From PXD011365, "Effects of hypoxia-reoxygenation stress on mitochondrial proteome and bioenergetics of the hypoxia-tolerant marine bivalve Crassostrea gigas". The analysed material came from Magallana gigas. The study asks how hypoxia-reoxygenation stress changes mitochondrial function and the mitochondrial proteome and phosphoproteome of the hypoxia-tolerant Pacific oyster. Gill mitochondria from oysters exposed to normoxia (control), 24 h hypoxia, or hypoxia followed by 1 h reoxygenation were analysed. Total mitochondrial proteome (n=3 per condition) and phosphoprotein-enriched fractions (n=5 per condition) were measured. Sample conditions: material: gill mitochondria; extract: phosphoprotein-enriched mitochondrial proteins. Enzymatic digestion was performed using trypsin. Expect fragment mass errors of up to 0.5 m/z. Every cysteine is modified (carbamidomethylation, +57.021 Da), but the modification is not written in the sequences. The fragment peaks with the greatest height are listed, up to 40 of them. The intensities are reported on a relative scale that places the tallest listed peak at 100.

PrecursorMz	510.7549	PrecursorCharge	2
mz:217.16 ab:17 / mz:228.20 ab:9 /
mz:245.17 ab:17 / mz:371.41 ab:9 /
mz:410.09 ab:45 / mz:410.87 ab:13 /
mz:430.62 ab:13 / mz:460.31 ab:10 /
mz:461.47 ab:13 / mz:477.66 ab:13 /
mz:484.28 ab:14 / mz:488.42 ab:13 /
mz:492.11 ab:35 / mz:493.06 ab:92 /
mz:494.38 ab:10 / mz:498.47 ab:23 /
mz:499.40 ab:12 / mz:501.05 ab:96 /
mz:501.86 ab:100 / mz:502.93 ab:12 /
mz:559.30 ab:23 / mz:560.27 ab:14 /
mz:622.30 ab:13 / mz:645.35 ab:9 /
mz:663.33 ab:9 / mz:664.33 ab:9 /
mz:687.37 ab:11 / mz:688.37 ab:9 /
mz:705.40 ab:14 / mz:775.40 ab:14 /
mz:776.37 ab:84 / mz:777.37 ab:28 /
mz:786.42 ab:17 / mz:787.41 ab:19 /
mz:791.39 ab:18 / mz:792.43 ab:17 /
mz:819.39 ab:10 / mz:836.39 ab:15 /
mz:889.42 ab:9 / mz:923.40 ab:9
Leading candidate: MLAEDQSVK [99%]
Modified residues: none
Monoisotopic mass: 1019.4957 Da
Share of listed intensity explained: 35%
Cleavages seen: 4 of 8
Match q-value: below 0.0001
Marked peaks:
y6: 705.40
y7: 776.37
y8: 889.42
b2: 245.17
b7: 775.40
y2-18: 228.20
y5-17: 559.30
y6-18: 687.37
a2: 217.16
precursor-18(2+): 501.86
y7 iso1: 777.37